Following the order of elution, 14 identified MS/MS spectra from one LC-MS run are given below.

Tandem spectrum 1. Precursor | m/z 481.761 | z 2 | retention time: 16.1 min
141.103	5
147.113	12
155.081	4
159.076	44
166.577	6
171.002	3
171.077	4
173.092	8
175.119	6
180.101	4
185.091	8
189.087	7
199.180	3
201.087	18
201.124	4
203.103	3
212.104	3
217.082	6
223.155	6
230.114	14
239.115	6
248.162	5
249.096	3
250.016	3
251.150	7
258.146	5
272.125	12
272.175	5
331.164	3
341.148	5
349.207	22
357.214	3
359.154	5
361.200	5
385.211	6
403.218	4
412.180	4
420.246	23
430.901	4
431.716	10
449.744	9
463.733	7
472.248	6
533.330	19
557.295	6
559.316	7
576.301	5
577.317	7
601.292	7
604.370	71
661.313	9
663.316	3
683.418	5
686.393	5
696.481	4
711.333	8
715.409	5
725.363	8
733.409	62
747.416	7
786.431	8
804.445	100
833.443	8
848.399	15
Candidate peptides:
1. SAAEALATTK | firm, 99%
Modifications: none
Intensity explained: 68%
Backbone bonds with an ion: 8 of 9
Fragment annotation:
141.103	5	?
147.113	12	y1
155.081	4	int. AT-H2O
159.076	44	b2
166.577	6	?
171.002	3	?
171.077	4	?
173.092	8	int. AT
175.119	6	?
180.101	4	?
185.091	8	int. TT-H2O
189.087	7	?
199.180	3	?
201.087	18	int. AE
201.124	4	?
203.103	3	int. TT
212.104	3	b3-H2O
217.082	6	?
223.155	6	?
230.114	14	b3
239.115	6	?
248.162	5	y2
249.096	3	?
250.016	3	?
251.150	7	?
258.146	5	?
272.125	12	int. AAE
272.175	5	?
331.164	3	a4
341.148	5	b4-H2O
349.207	22	y3
357.214	3	int. ALAT
359.154	5	b4
361.200	5	?
385.211	6	int. AEAL
403.218	4	y4-NH3
412.180	4	b5-H2O
420.246	23	y4
430.901	4	?
431.716	10	?
449.744	9	?
463.733	7	?
472.248	6	?
533.330	19	y5
557.295	6	?
559.316	7	?
576.301	5	?
577.317	7	?
601.292	7	?
604.370	71	y6
661.313	9	?
663.316	3	?
683.418	5	?
686.393	5	?
696.481	4	?
711.333	8	?
715.409	5	y7-H2O
725.363	8	?
733.409	62	y7
747.416	7	?
786.431	8	y8-H2O
804.445	100	y8
833.443	8	?
848.399	15	?

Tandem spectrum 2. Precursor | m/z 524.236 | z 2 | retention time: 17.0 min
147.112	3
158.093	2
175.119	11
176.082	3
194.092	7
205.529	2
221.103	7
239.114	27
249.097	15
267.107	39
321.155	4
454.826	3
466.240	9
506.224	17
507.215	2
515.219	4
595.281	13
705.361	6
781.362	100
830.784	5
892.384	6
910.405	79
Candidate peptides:
1. HEWEQYR | firm, 99%
Modifications: none
Intensity explained: 82%
Backbone bonds with an ion: 5 of 6
Fragment annotation:
147.112	3	?
158.093	2	y1-NH3
175.119	11	y1
176.082	3	?
194.092	7	?
205.529	2	?
221.103	7	?
239.114	27	a2
249.097	15	b2-H2O
267.107	39	b2
321.155	4	y2-NH3
454.826	3	?
466.240	9	y3
506.224	17	?
507.215	2	?
515.219	4	?
595.281	13	y4
705.361	6	?
781.362	100	y5
830.784	5	?
892.384	6	?
910.405	79	y6

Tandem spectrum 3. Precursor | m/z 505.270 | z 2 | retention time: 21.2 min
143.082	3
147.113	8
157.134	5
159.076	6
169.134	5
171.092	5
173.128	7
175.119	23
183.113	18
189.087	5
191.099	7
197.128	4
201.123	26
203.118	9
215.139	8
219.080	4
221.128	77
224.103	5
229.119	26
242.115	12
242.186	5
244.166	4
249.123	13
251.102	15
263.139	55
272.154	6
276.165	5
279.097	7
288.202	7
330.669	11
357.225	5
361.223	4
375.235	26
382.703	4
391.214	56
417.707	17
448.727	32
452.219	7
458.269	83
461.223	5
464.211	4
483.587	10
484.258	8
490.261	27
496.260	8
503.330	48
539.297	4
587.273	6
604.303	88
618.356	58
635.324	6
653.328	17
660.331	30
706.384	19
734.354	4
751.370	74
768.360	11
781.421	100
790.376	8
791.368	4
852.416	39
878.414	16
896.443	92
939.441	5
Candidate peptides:
1. LDYDSLRK | firm, 98%
Modifications: none
Intensity explained: 35%
Backbone bonds with an ion: 5 of 7
Fragment annotation:
143.082	3	?
147.113	8	y1
157.134	5	?
159.076	6	?
169.134	5	?
171.092	5	?
173.128	7	?
175.119	23	?
183.113	18	?
189.087	5	?
191.099	7	?
197.128	4	?
201.123	26	a2
203.118	9	?
215.139	8	?
219.080	4	?
221.128	77	?
224.103	5	?
229.119	26	b2
242.115	12	?
242.186	5	?
244.166	4	?
249.123	13	?
251.102	15	?
263.139	55	?
272.154	6	?
276.165	5	?
279.097	7	?
288.202	7	?
330.669	11	?
357.225	5	int. SLR
361.223	4	?
375.235	26	?
382.703	4	y6-NH3(2+)
391.214	56	y6(2+)
417.707	17	?
448.727	32	y7(2+)
452.219	7	?
458.269	83	?
461.223	5	?
464.211	4	?
483.587	10	?
484.258	8	?
490.261	27	?
496.260	8	precursor-H2O(2+)
503.330	48	y4
539.297	4	?
587.273	6	?
604.303	88	?
618.356	58	y5
635.324	6	?
653.328	17	?
660.331	30	?
706.384	19	?
734.354	4	?
751.370	74	?
768.360	11	?
781.421	100	y6
790.376	8	?
791.368	4	?
852.416	39	?
878.414	16	?
896.443	92	y7
939.441	5	?

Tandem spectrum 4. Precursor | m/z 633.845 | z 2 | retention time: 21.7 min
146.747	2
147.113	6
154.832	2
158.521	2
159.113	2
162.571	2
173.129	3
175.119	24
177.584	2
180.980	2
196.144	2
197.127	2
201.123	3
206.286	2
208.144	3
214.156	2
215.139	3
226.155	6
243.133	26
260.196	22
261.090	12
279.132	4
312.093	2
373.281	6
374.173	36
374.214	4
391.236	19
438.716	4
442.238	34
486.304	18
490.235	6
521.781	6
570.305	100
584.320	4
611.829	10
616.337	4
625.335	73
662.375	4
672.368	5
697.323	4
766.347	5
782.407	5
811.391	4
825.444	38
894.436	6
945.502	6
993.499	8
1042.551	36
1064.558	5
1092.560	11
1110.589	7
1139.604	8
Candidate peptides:
1. RAVDYTSTVVR | firm, 98%
Modifications: none
Intensity explained: 34%
Backbone bonds with an ion: 6 of 10
Fragment annotation:
146.747	2	?
147.113	6	?
154.832	2	?
158.521	2	?
159.113	2	?
162.571	2	?
173.129	3	?
175.119	24	y1
177.584	2	?
180.980	2	?
196.144	2	?
197.127	2	?
201.123	3	?
206.286	2	?
208.144	3	?
214.156	2	?
215.139	3	?
226.155	6	?
243.133	26	?
260.196	22	?
261.090	12	?
279.132	4	?
312.093	2	?
373.281	6	?
374.173	36	?
374.214	4	?
391.236	19	?
438.716	4	b8-H2O(2+)
442.238	34	b4
486.304	18	?
490.235	6	?
521.781	6	?
570.305	100	?
584.320	4	?
611.829	10	?
616.337	4	?
625.335	73	precursor-NH3(2+)
662.375	4	y6
672.368	5	?
697.323	4	?
766.347	5	?
782.407	5	?
811.391	4	?
825.444	38	y7
894.436	6	b8
945.502	6	?
993.499	8	b9
1042.551	36	?
1064.558	5	?
1092.560	11	b10
1110.589	7	y10
1139.604	8	?

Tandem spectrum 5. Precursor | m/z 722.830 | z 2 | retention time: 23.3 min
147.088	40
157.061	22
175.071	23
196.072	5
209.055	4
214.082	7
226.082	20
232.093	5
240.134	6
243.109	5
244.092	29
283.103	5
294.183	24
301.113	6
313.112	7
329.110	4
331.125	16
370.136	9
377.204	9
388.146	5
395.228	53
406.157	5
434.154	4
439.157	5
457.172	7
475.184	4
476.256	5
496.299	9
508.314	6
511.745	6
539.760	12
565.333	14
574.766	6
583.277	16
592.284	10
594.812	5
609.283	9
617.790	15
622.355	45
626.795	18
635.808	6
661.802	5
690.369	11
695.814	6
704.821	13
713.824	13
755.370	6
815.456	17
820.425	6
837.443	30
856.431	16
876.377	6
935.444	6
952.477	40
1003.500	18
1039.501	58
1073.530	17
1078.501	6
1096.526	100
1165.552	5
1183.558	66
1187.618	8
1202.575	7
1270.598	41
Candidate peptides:
1. SSSSGSDNTGGITFK | firm, 99%
Modifications: none
Intensity explained: 69%
Backbone bonds with an ion: 11 of 14
Fragment annotation:
147.088	40	?
157.061	22	b2-H2O
175.071	23	b2
196.072	5	?
209.055	4	?
214.082	7	int. SSG-H2O
226.082	20	?
232.093	5	int. SSG
240.134	6	?
243.109	5	?
244.092	29	b3-H2O
283.103	5	?
294.183	24	y2
301.113	6	?
313.112	7	?
329.110	4	?
331.125	16	b4-H2O
370.136	9	?
377.204	9	?
388.146	5	b5-H2O
395.228	53	y3
406.157	5	b5
434.154	4	?
439.157	5	?
457.172	7	?
475.184	4	b6-H2O
476.256	5	?
496.299	9	?
508.314	6	y4
511.745	6	y10-NH3(2+)
539.760	12	y11-H2O(2+)
565.333	14	y5
574.766	6	?
583.277	16	y12-H2O(2+)
592.284	10	y12(2+)
594.812	5	?
609.283	9	?
617.790	15	?
622.355	45	y6
626.795	18	y13-H2O(2+)
635.808	6	y13(2+)
661.802	5	?
690.369	11	?
695.814	6	?
704.821	13	?
713.824	13	precursor-H2O(2+)
755.370	6	?
815.456	17	?
820.425	6	y8-NH3
837.443	30	y8
856.431	16	?
876.377	6	?
935.444	6	y9-NH3
952.477	40	y9
1003.500	18	?
1039.501	58	y10
1073.530	17	?
1078.501	6	y11-H2O
1096.526	100	y11
1165.552	5	y12-H2O
1183.558	66	y12
1187.618	8	?
1202.575	7	?
1270.598	41	y13
Another precursor seems to contribute: NQEEEPELVTEK, charge 2, m/z 722.84; its peaks: 243.109 (b2) | 377.204 (y3) | 815.456 (y7) | 1073.530 (y9) | 1202.575 (y10)

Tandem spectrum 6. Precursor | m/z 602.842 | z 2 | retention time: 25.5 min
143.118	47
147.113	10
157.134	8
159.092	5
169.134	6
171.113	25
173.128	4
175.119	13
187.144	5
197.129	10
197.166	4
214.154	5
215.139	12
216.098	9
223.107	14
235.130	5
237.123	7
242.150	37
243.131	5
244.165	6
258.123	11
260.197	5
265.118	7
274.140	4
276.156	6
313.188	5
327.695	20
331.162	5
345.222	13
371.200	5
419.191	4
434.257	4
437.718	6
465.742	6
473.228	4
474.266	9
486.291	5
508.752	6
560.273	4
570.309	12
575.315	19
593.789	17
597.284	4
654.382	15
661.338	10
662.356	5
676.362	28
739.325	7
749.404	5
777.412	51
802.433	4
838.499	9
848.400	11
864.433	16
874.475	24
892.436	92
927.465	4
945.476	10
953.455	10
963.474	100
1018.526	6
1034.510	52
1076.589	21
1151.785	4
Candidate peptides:
1. KLVDDTVSSIK | good, 90%
Modifications: none
Intensity explained: 8%
Backbone bonds with an ion: 6 of 10
Fragment annotation:
143.118	47	?
147.113	10	y1
157.134	8	?
159.092	5	?
169.134	6	?
171.113	25	?
173.128	4	?
175.119	13	?
187.144	5	?
197.129	10	?
197.166	4	?
214.154	5	?
215.139	12	?
216.098	9	?
223.107	14	?
235.130	5	?
237.123	7	?
242.150	37	?
243.131	5	?
244.165	6	?
258.123	11	?
260.197	5	y2
265.118	7	?
274.140	4	?
276.156	6	?
313.188	5	?
327.695	20	?
331.162	5	?
345.222	13	?
371.200	5	?
419.191	4	?
434.257	4	y4
437.718	6	?
465.742	6	?
473.228	4	?
474.266	9	?
486.291	5	?
508.752	6	?
560.273	4	?
570.309	12	?
575.315	19	?
593.789	17	?
597.284	4	?
654.382	15	?
661.338	10	?
662.356	5	?
676.362	28	?
739.325	7	?
749.404	5	y7
777.412	51	?
802.433	4	?
838.499	9	?
848.400	11	?
864.433	16	y8
874.475	24	?
892.436	92	?
927.465	4	b9-H2O
945.476	10	b9
953.455	10	?
963.474	100	?
1018.526	6	?
1034.510	52	?
1076.589	21	y10
1151.785	4	?
Another precursor seems to contribute: GLAADTTTEGLR, charge 2, m/z 602.81; its peaks: 171.113 (b2) | 175.119 (y1) | 242.150 (b3) | 313.188 (b4) | 345.222 (y3) | 474.266 (y4) | 575.315 (y5) | 676.362 (y6) | 777.412 (y7) | 892.436 (y8) | 963.474 (y9) | 1034.510 (y10)

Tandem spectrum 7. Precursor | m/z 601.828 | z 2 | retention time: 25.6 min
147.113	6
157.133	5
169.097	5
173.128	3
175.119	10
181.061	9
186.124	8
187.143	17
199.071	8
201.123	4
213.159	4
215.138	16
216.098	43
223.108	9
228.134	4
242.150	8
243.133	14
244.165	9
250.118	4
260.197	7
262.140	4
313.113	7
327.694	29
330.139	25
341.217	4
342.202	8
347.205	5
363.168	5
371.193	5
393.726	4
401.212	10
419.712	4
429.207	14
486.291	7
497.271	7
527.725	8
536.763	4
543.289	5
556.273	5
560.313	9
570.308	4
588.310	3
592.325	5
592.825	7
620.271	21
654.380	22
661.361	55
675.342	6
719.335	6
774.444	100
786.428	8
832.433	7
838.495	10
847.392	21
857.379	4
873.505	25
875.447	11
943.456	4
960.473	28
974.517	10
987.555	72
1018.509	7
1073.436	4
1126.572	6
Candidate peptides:
1. SQNVITNVTAR | firm, 99%
Modifications: none
Intensity explained: 54%
Backbone bonds with an ion: 7 of 10
Fragment annotation:
147.113	6	?
157.133	5	?
169.097	5	?
173.128	3	int. VT-CO
175.119	10	y1
181.061	9	?
186.124	8	?
187.143	17	int. IT-CO
199.071	8	b2-NH3
201.123	4	int. VT
213.159	4	int. VI
215.138	16	int. IT
216.098	43	b2
223.108	9	?
228.134	4	?
242.150	8	?
243.133	14	?
244.165	9	?
250.118	4	?
260.197	7	?
262.140	4	?
313.113	7	b3-NH3
327.694	29	?
330.139	25	b3
341.217	4	?
342.202	8	?
347.205	5	y3
363.168	5	?
371.193	5	?
393.726	4	?
401.212	10	a4
419.712	4	?
429.207	14	b4
486.291	7	?
497.271	7	?
527.725	8	?
536.763	4	?
543.289	5	y5-NH3
556.273	5	?
560.313	9	y5
570.308	4	?
588.310	3	?
592.325	5	?
592.825	7	precursor-H2O(2+)
620.271	21	?
654.380	22	?
661.361	55	y6
675.342	6	?
719.335	6	?
774.444	100	y7
786.428	8	?
832.433	7	?
838.495	10	?
847.392	21	?
857.379	4	?
873.505	25	y8
875.447	11	?
943.456	4	?
960.473	28	?
974.517	10	?
987.555	72	y9
1018.509	7	?
1073.436	4	?
1126.572	6	?

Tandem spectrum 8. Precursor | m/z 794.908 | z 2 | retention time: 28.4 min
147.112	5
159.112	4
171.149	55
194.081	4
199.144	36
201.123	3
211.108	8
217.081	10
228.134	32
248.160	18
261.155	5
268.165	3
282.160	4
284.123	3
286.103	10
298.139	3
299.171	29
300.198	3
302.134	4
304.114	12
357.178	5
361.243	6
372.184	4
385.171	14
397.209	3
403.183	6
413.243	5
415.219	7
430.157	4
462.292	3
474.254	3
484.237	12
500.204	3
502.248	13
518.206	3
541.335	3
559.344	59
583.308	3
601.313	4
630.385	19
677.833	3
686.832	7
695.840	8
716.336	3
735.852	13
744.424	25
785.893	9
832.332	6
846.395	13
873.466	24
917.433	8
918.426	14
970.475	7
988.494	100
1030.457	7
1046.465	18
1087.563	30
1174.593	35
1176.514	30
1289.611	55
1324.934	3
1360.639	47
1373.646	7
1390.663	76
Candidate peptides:
1. VVTDSVDENAPTITK | firm, 99%
Modifications: none
Intensity explained: 71%
Backbone bonds with an ion: 13 of 14
Fragment annotation:
147.112	5	y1
159.112	4	?
171.149	55	a2
194.081	4	?
199.144	36	b2
201.123	3	int. VT
211.108	8	?
217.081	10	int. TD
228.134	32	?
248.160	18	y2
261.155	5	?
268.165	3	?
282.160	4	?
284.123	3	int. DSV-H2O
286.103	10	int. TDS-H2O
298.139	3	?
299.171	29	?
300.198	3	?
302.134	4	int. DSV
304.114	12	int. TDS
357.178	5	?
361.243	6	y3
372.184	4	?
385.171	14	?
397.209	3	b4-H2O
403.183	6	int. VTDS
413.243	5	?
415.219	7	b4
430.157	4	int. DENA
462.292	3	y4
474.254	3	a5
484.237	12	b5-H2O
500.204	3	?
502.248	13	b5
518.206	3	?
541.335	3	y5-H2O
559.344	59	y5
583.308	3	b6-H2O
601.313	4	b6
630.385	19	y6
677.833	3	?
686.832	7	y13-H2O(2+)
695.840	8	y13(2+)
716.336	3	b7
735.852	13	?
744.424	25	y7
785.893	9	precursor-H2O(2+)
832.332	6	?
846.395	13	?
873.466	24	y8
917.433	8	?
918.426	14	?
970.475	7	y9-H2O
988.494	100	y9
1030.457	7	b10
1046.465	18	?
1087.563	30	y10
1174.593	35	y11
1176.514	30	?
1289.611	55	y12
1324.934	3	?
1360.639	47	?
1373.646	7	y13-NH3
1390.663	76	y13

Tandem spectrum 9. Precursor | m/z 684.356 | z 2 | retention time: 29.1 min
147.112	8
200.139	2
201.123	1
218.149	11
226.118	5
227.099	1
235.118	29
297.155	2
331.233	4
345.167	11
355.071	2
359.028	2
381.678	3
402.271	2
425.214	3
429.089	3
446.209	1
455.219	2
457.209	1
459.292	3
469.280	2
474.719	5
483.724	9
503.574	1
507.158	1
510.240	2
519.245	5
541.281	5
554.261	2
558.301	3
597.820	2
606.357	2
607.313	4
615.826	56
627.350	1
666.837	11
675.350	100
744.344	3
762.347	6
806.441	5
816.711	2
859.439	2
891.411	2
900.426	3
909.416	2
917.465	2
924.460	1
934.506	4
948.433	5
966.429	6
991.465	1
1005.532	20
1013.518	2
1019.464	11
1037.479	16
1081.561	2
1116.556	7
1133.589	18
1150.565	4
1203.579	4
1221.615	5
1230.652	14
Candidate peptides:
1. HPQAQEAFGALAK | firm, 99%
Modifications: none
Intensity explained: 89%
Backbone bonds with an ion: 11 of 12
Fragment annotation:
147.112	8	y1
200.139	2	y2-H2O
201.123	1	y2-NH3
218.149	11	y2
226.118	5	int. PQ
227.099	1	?
235.118	29	b2
297.155	2	int. PQA
331.233	4	y3
345.167	11	b3-H2O
355.071	2	?
359.028	2	?
381.678	3	b7(2+)
402.271	2	y4
425.214	3	int. PQAQ
429.089	3	?
446.209	1	b8-H2O(2+)
455.219	2	b8(2+)
457.209	1	?
459.292	3	y5
469.280	2	?
474.719	5	b9-H2O(2+)
483.724	9	b9(2+)
503.574	1	?
507.158	1	?
510.240	2	b10-H2O(2+)
519.245	5	b10(2+)
541.281	5	?
554.261	2	?
558.301	3	y11-H2O(2+)
597.820	2	?
606.357	2	y6
607.313	4	y12-NH3(2+)
615.826	56	y12(2+)
627.350	1	?
666.837	11	?
675.350	100	precursor-H2O(2+)
744.344	3	b7-H2O
762.347	6	b7
806.441	5	y8
816.711	2	?
859.439	2	?
891.411	2	b8-H2O
900.426	3	?
909.416	2	b8
917.465	2	y9-NH3
924.460	1	?
934.506	4	y9
948.433	5	b9-H2O
966.429	6	b9
991.465	1	?
1005.532	20	y10
1013.518	2	?
1019.464	11	b10-H2O
1037.479	16	b10
1081.561	2	?
1116.556	7	y11-NH3
1133.589	18	y11
1150.565	4	b11
1203.579	4	b12-H2O
1221.615	5	b12
1230.652	14	y12

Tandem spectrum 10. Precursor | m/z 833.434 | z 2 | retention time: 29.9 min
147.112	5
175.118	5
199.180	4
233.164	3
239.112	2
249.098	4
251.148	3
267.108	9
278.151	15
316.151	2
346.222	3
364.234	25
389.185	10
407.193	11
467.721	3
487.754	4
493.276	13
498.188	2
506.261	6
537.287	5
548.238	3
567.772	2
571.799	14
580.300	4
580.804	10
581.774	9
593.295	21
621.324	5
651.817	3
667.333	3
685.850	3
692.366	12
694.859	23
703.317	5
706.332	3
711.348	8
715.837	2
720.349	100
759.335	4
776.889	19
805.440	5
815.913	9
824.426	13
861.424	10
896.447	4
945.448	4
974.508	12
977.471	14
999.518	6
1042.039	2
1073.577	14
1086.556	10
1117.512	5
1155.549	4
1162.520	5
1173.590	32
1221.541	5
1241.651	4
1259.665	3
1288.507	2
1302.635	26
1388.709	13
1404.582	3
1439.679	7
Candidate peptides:
1. LLHESSGHIVSVEMK | firm, 99%
Modifications: none
Intensity explained: 84%
Backbone bonds with an ion: 13 of 14
Fragment annotation:
147.112	5	y1
175.118	5	?
199.180	4	a2
233.164	3	?
239.112	2	int. HE-CO
249.098	4	int. HE-H2O
251.148	3	int. LH
267.108	9	int. HE
278.151	15	y2
316.151	2	int. SVE
346.222	3	b3-H2O
364.234	25	b3
389.185	10	y3-H2O
407.193	11	y3
467.721	3	?
487.754	4	b9(2+)
493.276	13	b4
498.188	2	?
506.261	6	y4
537.287	5	b10(2+)
548.238	3	?
567.772	2	?
571.799	14	b11-H2O(2+)
580.300	4	b5
580.804	10	b11(2+)
581.774	9	?
593.295	21	y5
621.324	5	b12-H2O(2+)
651.817	3	y12(2+)
667.333	3	b6
685.850	3	b13-H2O(2+)
692.366	12	y6
694.859	23	b13(2+)
703.317	5	?
706.332	3	?
711.348	8	y13-H2O(2+)
715.837	2	?
720.349	100	y13(2+)
759.335	4	?
776.889	19	y14(2+)
805.440	5	y7
815.913	9	?
824.426	13	precursor-H2O(2+)
861.424	10	b8
896.447	4	?
945.448	4	?
974.508	12	b9
977.471	14	?
999.518	6	y9
1042.039	2	?
1073.577	14	b10
1086.556	10	y10
1117.512	5	?
1155.549	4	?
1162.520	5	?
1173.590	32	y11
1221.541	5	?
1241.651	4	b12-H2O
1259.665	3	b12
1288.507	2	?
1302.635	26	y12
1388.709	13	b13
1404.582	3	?
1439.679	7	y13

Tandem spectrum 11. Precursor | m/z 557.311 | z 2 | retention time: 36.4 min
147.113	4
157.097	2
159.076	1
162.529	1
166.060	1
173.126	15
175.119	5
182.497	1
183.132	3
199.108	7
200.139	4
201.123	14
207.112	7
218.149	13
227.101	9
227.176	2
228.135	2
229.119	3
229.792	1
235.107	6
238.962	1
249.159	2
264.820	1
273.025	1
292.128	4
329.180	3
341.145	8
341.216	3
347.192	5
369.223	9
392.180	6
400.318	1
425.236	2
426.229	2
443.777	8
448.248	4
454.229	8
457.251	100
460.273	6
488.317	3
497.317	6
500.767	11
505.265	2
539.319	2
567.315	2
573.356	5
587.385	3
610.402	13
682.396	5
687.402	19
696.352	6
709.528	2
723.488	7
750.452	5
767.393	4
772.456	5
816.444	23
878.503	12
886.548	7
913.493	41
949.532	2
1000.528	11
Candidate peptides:
1. ISPENLLEAK | firm, 99%
Modifications: none
Intensity explained: 69%
Backbone bonds with an ion: 9 of 9
Fragment annotation:
147.113	4	y1
157.097	2	?
159.076	1	?
162.529	1	?
166.060	1	?
173.126	15	a2
175.119	5	?
182.497	1	?
183.132	3	?
199.108	7	int. PE-CO
200.139	4	y2-H2O
201.123	14	b2
207.112	7	?
218.149	13	y2
227.101	9	int. PE
227.176	2	int. LL
228.135	2	int. NL
229.119	3	?
229.792	1	?
235.107	6	?
238.962	1	?
249.159	2	?
264.820	1	?
273.025	1	?
292.128	4	?
329.180	3	y3-H2O
341.145	8	int. PEN
341.216	3	int. NLL
347.192	5	y3
369.223	9	?
392.180	6	?
400.318	1	?
425.236	2	?
426.229	2	?
443.777	8	?
448.248	4	y8-H2O(2+)
454.229	8	int. PENL
457.251	100	y8(2+)
460.273	6	y4
488.317	3	?
497.317	6	?
500.767	11	y9(2+)
505.265	2	?
539.319	2	?
567.315	2	int. PENLL
573.356	5	y5
587.385	3	?
610.402	13	?
682.396	5	?
687.402	19	y6
696.352	6	int. PENLLE
709.528	2	?
723.488	7	?
750.452	5	?
767.393	4	?
772.456	5	?
816.444	23	y7
878.503	12	?
886.548	7	?
913.493	41	y8
949.532	2	?
1000.528	11	y9
Another precursor seems to contribute: DIYLLKPPR, charge 2, m/z 557.83; its peaks: 175.119 (y1) | 229.119 (b2) | 369.223 (y3) | 392.180 (b3) | 497.317 (y4) | 505.265 (b4) | 610.402 (y5) | 723.488 (y6) | 886.548 (y7)

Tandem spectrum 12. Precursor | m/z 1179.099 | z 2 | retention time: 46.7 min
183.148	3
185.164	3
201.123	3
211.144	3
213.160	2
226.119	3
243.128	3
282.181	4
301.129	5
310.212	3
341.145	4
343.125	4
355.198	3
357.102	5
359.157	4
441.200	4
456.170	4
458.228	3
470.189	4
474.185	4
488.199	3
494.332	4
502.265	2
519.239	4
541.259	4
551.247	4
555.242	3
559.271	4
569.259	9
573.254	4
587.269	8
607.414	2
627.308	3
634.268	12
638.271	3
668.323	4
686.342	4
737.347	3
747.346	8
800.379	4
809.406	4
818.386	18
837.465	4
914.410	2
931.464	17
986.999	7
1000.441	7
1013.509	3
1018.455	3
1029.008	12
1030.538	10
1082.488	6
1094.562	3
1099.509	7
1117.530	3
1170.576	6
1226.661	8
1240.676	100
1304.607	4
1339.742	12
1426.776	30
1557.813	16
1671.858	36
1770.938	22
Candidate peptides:
1. LDDGSVVNMSVPIVLAIDDEQK | firm, 99%
Modifications: none
Intensity explained: 76%
Backbone bonds with an ion: 13 of 21
Fragment annotation:
183.148	3	int. PI-CO
185.164	3	int. IV-CO
201.123	3	a2
211.144	3	int. PI
213.160	2	int. IV
226.119	3	?
243.128	3	?
282.181	4	?
301.129	5	?
310.212	3	int. VPI
341.145	4	?
343.125	4	?
355.198	3	?
357.102	5	?
359.157	4	int. DGSV
441.200	4	?
456.170	4	?
458.228	3	?
470.189	4	b5-H2O
474.185	4	?
488.199	3	b5
494.332	4	int. PIVLA
502.265	2	?
519.239	4	y4
541.259	4	?
551.247	4	?
555.242	3	?
559.271	4	a6
569.259	9	b6-H2O
573.254	4	?
587.269	8	b6
607.414	2	int. PIVLAI
627.308	3	?
634.268	12	y5
638.271	3	?
668.323	4	b7-H2O
686.342	4	b7
737.347	3	?
747.346	8	y6
800.379	4	b8
809.406	4	?
818.386	18	y7
837.465	4	?
914.410	2	?
931.464	17	y8
986.999	7	?
1000.441	7	b10-H2O
1013.509	3	y9-NH3
1018.455	3	b10
1029.008	12	?
1030.538	10	y9
1082.488	6	?
1094.562	3	?
1099.509	7	b11-H2O
1117.530	3	b11
1170.576	6	precursor-NH3(2+)
1226.661	8	?
1240.676	100	y11
1304.607	4	?
1339.742	12	y12
1426.776	30	y13
1557.813	16	y14
1671.858	36	y15
1770.938	22	y16

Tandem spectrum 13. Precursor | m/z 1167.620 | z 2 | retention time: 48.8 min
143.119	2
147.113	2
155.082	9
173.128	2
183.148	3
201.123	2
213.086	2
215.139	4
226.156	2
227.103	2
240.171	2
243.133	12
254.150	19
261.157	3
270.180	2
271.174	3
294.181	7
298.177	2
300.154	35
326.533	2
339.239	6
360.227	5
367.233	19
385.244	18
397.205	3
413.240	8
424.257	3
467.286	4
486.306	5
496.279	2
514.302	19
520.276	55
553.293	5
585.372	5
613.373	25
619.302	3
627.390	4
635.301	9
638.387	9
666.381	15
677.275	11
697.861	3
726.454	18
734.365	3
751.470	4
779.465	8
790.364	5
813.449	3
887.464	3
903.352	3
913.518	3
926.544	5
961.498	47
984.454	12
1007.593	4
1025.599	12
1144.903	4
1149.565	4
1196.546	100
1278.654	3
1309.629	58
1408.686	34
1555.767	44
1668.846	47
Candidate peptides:
1. LEGLPGVLFVLPDSYVDPEFK | firm, 99%
Modifications: none
Intensity explained: 84%
Backbone bonds with an ion: 13 of 20
Fragment annotation:
143.119	2	?
147.113	2	y1
155.082	9	int. PG
173.128	2	?
183.148	3	?
201.123	2	?
213.086	2	int. PD
215.139	4	a2
226.156	2	?
227.103	2	int. PE
240.171	2	?
243.133	12	b2
254.150	19	int. PGV
261.157	3	int. LF
270.180	2	int. GVL
271.174	3	?
294.181	7	y2
298.177	2	?
300.154	35	b3
326.533	2	?
339.239	6	?
360.227	5	int. VLF
367.233	19	int. LPGV
385.244	18	a4
397.205	3	int. EGLP
413.240	8	b4
424.257	3	?
467.286	4	?
486.306	5	?
496.279	2	?
514.302	19	int. PGVLF
520.276	55	y4
553.293	5	?
585.372	5	?
613.373	25	int. PGVLFV
619.302	3	?
627.390	4	?
635.301	9	y5
638.387	9	a7
666.381	15	b7
677.275	11	int. PDSYVD
697.861	3	?
726.454	18	?
734.365	3	y6
751.470	4	a8
779.465	8	b8
790.364	5	?
813.449	3	?
887.464	3	?
903.352	3	?
913.518	3	?
926.544	5	?
961.498	47	y17(2+)
984.454	12	?
1007.593	4	b10-H2O
1025.599	12	b10
1144.903	4	?
1149.565	4	?
1196.546	100	y10
1278.654	3	?
1309.629	58	y11
1408.686	34	y12
1555.767	44	y13
1668.846	47	y14

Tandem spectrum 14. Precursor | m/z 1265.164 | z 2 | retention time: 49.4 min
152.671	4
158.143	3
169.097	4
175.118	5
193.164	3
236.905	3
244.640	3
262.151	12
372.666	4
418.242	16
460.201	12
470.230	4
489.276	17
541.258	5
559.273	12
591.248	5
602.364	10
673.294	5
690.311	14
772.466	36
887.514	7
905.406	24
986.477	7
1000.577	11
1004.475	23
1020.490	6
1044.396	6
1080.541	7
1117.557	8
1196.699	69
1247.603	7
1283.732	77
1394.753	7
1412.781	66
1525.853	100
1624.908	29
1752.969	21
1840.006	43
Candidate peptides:
1. VDVSSAMSQVLESPVLDGLLAGVSR | firm, 99%
Modifications: none
Intensity explained: 89%
Backbone bonds with an ion: 15 of 24
Fragment annotation:
152.671	4	?
158.143	3	?
169.097	4	?
175.118	5	y1
193.164	3	?
236.905	3	?
244.640	3	?
262.151	12	y2
372.666	4	?
418.242	16	y4
460.201	12	?
470.230	4	b5-H2O
489.276	17	y5
541.258	5	b6-H2O
559.273	12	b6
591.248	5	?
602.364	10	y6
673.294	5	?
690.311	14	b7
772.466	36	y8
887.514	7	?
905.406	24	b9
986.477	7	b10-H2O
1000.577	11	y10
1004.475	23	b10
1020.490	6	?
1044.396	6	?
1080.541	7	?
1117.557	8	b11
1196.699	69	y12
1247.603	7	?
1283.732	77	y13
1394.753	7	y14-H2O
1412.781	66	y14
1525.853	100	y15
1624.908	29	y16
1752.969	21	y17
1840.006	43	y18

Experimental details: The sample under study is from Arabidopsis thaliana. Conditions of this sample: material: cell suspension culture; extract: GSrhino affinity purification, on-bead digest. Enzyme used for proteolysis: trypsin. Instrument = Q Exactive.